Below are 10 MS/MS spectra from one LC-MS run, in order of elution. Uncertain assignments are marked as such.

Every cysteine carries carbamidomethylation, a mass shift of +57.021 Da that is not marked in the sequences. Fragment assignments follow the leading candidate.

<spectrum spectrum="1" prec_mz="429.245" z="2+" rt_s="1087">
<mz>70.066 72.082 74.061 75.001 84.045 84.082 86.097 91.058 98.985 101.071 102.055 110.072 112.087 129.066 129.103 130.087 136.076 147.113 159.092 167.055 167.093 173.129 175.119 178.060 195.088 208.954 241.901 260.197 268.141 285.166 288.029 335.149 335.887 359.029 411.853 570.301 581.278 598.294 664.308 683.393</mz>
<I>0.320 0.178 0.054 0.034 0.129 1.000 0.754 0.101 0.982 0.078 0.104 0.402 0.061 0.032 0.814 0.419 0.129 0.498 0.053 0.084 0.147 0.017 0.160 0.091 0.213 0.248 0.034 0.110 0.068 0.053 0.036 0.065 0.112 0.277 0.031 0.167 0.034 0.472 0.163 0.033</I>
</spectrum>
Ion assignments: none made
Best hit: no confident match

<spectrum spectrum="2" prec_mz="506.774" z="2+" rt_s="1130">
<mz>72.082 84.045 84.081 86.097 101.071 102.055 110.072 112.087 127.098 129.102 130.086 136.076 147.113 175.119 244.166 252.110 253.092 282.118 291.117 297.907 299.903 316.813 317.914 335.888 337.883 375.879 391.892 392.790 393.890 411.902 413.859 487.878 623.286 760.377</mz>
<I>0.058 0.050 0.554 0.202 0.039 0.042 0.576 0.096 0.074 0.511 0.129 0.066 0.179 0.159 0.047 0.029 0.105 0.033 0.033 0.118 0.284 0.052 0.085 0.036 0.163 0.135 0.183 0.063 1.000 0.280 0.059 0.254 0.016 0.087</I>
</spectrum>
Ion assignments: none made
Best hit: unassigned

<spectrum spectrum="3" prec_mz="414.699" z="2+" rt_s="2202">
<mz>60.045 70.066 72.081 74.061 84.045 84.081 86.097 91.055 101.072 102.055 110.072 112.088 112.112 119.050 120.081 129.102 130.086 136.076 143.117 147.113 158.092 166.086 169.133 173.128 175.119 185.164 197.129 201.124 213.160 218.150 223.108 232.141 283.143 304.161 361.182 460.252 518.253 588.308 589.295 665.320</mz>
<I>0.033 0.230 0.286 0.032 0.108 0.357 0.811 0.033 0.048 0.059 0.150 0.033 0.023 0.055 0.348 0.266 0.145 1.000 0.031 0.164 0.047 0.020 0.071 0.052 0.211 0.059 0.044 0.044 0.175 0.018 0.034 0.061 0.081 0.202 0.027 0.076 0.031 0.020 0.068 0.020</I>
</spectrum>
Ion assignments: none made
Best hit: unassigned

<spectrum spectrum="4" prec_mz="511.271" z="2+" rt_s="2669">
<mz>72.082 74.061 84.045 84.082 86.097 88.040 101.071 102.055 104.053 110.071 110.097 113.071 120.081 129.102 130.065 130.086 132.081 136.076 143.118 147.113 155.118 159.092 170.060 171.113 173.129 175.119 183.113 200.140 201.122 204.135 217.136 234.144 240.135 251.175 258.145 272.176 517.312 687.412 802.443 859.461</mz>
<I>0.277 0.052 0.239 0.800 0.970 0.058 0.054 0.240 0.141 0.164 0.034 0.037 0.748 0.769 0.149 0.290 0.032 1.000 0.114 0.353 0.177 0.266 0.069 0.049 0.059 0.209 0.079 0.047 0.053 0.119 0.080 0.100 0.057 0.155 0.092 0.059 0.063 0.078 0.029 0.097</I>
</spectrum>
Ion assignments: none made
Best hit: unidentified

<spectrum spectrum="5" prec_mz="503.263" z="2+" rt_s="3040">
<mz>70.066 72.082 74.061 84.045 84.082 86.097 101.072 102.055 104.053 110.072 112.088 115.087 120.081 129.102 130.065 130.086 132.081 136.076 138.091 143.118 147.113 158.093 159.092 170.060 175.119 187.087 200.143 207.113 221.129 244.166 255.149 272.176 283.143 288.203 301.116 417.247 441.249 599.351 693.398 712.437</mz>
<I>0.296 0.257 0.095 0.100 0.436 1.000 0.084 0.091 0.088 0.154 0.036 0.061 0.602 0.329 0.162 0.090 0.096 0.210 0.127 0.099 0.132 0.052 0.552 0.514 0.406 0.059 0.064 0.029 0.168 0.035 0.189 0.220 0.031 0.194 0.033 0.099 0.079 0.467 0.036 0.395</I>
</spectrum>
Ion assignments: none made
Best hit: no reliable match

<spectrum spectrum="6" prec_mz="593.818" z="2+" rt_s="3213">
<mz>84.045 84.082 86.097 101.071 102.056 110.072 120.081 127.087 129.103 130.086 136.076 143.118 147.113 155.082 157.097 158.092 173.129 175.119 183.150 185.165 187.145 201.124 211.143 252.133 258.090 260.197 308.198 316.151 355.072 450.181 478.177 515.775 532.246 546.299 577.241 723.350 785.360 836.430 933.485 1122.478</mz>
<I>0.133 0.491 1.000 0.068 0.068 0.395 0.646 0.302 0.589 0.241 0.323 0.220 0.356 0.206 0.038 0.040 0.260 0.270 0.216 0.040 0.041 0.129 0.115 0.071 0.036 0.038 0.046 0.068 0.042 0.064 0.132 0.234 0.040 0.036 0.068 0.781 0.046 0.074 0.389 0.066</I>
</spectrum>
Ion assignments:
y_1+ +K 147.113
y_6+ 723.350
y_7+ +L 836.430
y_8+ +P 933.485
y_9++ +P 515.775
b_2+ +VG 157.097
y_1-NH3+ 130.086
a_2+ 129.103
int(GP-CO) 127.087
int(GP) 155.082
int(PL-CO) 183.150
int(PL) 211.143
int(GPP) 252.133
int(PC) 258.090
int(PPL) 308.198
int(PCGY) 478.177
int(PCGYV) 577.241
K-NH3 immonium 84.082
L/I immonium 86.097
Y immonium 136.076
Best hit: VGPPLPCGYVK
Conf.: 90%

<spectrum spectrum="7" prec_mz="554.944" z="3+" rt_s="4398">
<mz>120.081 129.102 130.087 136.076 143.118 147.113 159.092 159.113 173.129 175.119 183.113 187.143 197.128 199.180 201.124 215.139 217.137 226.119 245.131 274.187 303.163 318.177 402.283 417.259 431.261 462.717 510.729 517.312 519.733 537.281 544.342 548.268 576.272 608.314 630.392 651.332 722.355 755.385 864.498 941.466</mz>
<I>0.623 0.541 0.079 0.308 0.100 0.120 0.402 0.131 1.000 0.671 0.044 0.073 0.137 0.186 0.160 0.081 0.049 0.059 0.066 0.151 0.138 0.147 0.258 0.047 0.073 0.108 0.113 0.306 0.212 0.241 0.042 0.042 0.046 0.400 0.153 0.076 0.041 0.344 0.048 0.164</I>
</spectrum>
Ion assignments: none made
Best hit: not identified

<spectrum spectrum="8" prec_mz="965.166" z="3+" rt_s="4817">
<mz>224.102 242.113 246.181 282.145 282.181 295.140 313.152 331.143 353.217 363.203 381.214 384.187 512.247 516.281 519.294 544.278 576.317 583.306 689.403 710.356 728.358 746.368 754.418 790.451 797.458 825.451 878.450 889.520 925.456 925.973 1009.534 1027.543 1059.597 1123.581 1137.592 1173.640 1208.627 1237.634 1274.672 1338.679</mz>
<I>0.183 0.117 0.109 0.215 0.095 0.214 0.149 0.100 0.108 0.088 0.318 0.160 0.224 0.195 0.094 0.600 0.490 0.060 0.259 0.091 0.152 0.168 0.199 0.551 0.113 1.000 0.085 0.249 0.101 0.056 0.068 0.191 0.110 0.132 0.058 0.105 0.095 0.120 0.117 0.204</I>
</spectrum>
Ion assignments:
y_2+ +VK 246.181
y_4+ +IC 519.294
y_6++ +LE 381.214
y_14++ 746.368
b_22++ 1123.581
b_9-H2O+ 925.456
Best hit: CGSTKPGRVGRFVTMATAASPLEICVK
Conf.: 40%
Not ruled out: another sequence or form (confidence 60%)

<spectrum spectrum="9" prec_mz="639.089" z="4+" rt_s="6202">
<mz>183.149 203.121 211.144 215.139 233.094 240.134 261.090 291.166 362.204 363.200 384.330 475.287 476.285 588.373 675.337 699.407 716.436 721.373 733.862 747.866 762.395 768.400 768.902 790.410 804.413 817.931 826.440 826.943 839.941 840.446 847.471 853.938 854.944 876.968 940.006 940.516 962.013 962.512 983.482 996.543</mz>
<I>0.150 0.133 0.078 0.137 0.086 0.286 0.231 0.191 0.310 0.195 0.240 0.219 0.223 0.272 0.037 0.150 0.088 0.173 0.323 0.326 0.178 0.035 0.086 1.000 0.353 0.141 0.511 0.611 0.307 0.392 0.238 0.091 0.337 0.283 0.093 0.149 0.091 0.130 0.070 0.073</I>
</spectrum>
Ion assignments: none made
Best hit: unknown

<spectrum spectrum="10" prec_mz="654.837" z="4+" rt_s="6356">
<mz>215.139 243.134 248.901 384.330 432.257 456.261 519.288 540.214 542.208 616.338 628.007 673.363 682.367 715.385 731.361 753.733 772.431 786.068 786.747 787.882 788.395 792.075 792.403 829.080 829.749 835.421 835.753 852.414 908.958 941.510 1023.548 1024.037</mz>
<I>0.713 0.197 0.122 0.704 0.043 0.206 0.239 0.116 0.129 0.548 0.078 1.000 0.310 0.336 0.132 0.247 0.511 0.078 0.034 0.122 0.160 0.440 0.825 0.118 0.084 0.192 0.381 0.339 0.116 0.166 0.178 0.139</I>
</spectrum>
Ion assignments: none made
Best hit: none found

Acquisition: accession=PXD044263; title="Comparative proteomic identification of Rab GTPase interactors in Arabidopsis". This sample is of Arabidopsis thaliana origin. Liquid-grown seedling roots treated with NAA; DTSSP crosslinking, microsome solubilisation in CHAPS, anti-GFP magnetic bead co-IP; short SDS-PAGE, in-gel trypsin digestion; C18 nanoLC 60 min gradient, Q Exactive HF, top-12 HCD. Recorded for this sample: strain: Col-0; material: roots; treatment: naphthyl acetic acid; dose: 5 µM; time: 3 days after treatment (17 days growth); medium: 0.3x Murashige and Skoog, 1% sucrose, liquid; extract: anti-GFP co-immunoprecipitation of crosslinked microsomes. Cleaved with trypsin.